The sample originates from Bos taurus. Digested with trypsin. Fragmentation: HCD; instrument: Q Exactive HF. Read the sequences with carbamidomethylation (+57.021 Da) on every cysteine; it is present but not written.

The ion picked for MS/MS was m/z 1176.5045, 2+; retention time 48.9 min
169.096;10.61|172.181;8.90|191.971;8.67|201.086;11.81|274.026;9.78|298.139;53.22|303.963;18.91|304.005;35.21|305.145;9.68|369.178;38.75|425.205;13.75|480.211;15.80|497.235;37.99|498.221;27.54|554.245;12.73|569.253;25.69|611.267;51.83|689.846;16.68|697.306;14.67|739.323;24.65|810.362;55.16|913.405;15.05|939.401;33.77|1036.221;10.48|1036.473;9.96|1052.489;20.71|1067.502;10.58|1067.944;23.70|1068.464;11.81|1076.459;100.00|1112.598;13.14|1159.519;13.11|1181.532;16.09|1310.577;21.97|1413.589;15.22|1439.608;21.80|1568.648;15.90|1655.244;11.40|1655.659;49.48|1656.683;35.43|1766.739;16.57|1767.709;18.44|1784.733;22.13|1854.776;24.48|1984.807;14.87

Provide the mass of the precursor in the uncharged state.
2350.994 Da, calculated as (m/z − 1.00728) × 2.

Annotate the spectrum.
int PA	169.096
b2	201.086
b3	298.139
b4	369.178
y3	425.205
b5-H2O	480.211
int PAEAQ	497.235
b5	498.221
y4	554.245
b6	569.253
y5	611.267
b7	697.306
y6	739.323
y7	810.362
b9	913.405
y8	939.401
y9	1052.489
y19-NH3^2+	1067.944
y19^2+	1076.459
y10	1181.532
y11	1310.577
b13	1413.589
y12	1439.608
y13	1568.648
y14	1655.659
y15-NH3	1766.739
y16	1854.776

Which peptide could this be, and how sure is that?
* AEPAEAQSEEEEIEAQGEYDK (almost certain)

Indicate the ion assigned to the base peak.
For m/z 1076.459, the assignment is y19^2+: the last 19 residues (PAEAQSEEEEIEAQGEYDK), charge 2+.

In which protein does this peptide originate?
Microtubule-associated protein (MAP2, F1MEW3), residues 1402 to 1422.